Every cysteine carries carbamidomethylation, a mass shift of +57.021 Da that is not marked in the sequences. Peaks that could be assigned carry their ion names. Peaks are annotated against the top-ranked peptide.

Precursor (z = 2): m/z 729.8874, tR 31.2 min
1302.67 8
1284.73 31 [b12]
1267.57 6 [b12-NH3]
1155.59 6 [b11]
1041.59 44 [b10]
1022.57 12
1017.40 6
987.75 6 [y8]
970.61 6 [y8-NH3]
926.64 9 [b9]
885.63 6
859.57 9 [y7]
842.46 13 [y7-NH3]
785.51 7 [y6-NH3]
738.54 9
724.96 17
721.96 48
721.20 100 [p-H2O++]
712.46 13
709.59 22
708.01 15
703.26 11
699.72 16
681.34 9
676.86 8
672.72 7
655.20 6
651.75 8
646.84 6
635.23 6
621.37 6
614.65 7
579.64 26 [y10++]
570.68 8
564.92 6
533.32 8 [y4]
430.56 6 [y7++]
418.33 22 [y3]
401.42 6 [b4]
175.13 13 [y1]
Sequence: ATEVAKGIRDNER
Estimated probability: 0.99
PTMs: none
Theoretical neutral mass: 1457.7587 Da
Bonds covered: 8 of 12
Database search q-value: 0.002
Organism: Pogona vitticeps
Precursor neutral mass: 1457.760 Da
Order not shown by the fragments: A1-E3, G7-R9

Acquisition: Species: Pogona vitticeps. The proteins were cleaved with trypsin. The measurements were made on Orbitrap Fusion Lumos. Fragments were measured at unit resolution, so match them within 0.5 m/z.